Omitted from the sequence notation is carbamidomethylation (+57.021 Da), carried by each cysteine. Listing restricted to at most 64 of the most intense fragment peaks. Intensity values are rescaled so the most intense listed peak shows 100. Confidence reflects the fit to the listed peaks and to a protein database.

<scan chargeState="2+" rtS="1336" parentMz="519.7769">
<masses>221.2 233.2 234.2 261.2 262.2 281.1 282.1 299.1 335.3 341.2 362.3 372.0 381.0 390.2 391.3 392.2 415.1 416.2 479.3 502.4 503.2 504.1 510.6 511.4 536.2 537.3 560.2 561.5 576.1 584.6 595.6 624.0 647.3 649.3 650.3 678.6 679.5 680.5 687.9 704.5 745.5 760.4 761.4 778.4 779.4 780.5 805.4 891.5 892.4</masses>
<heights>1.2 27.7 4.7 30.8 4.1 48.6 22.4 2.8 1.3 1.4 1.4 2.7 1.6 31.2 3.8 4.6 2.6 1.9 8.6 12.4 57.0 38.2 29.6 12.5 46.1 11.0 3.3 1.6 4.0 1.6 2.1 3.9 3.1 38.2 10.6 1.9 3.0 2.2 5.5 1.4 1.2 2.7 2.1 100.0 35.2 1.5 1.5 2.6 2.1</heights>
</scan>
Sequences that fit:
1. FLEIGSGTSK - high, 99%
Chemical formula: C46H75N11O16
Calculated monoisotopic mass: 1037.5393 Da
Cleavages seen: 9 of 9
Observed mass: 1037.539 Da
Order not shown by the fragments: none
What each peak is:
233.2 → a2
234.2 → y2
261.2 → b2
335.3 → y3
390.2 → b3
391.3 → b3 iso1
392.2 → y4
479.3 → y5
503.2 → b4
510.6 → p-H2O++
536.2 → y6
537.3 → y6 iso1
560.2 → b5
647.3 → b6
649.3 → y7
650.3 → y7 iso1
760.4 → y8-H2O
778.4 → y8
779.4 → y8 iso1
805.4 → b8
891.5 → y9
892.4 → b9

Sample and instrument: Species sampled: Xenopus laevis. Sample conditions: material: oocytes; extract: glutathione pull-down, in-gel tryptic digest. Digest: trypsin. Measurements were performed with LTQ Orbitrap Velos as the instrument. MS2 resolution: low (0.5 m/z tolerance).